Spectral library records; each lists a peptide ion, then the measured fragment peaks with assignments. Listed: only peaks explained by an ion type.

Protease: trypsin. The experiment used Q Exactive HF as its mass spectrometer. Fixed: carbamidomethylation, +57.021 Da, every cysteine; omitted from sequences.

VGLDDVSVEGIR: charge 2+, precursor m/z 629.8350
mz:143.117, y:24, ion:internal-GL-CO
mz:171.112, y:28, ion:internal-GL
mz:175.118, y:66, ion:y1
mz:201.122, y:57, ion:internal-LD-CO
mz:229.117, y:30, ion:internal-LD
mz:286.138, y:12, ion:internal-GLD
mz:288.201, y:6, ion:y2
mz:345.223, y:12, ion:y3
mz:474.262, y:6, ion:y4
mz:573.330, y:13, ion:y5
mz:660.364, y:100, ion:y6
mz:759.436, y:35, ion:y7
mz:874.461, y:33, ion:y8
mz:989.486, y:77, ion:y9
mz:1159.593, y:25, ion:y11
Match confidence: 99%

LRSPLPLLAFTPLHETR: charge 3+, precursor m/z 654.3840
mz:175.118, y:44, ion:y1
mz:183.148, y:12, ion:internal-PL-CO
mz:185.128, y:6, ion:internal-LA
mz:211.143, y:14, ion:internal-PL
mz:276.166, y:6, ion:y2
mz:332.709, y:15, ion:b6^2
mz:376.704, y:13, ion:y6^2
mz:389.250, y:20, ion:b7^2
mz:445.793, y:21, ion:b8^2
mz:542.265, y:5, ion:y4
mz:567.358, y:49, ion:b5
mz:752.401, y:100, ion:y6
mz:777.495, y:53, ion:b7
mz:853.449, y:25, ion:y7
mz:961.613, y:22, ion:b9
mz:1000.515, y:28, ion:y8
mz:1071.557, y:22, ion:y9
Match confidence: 99%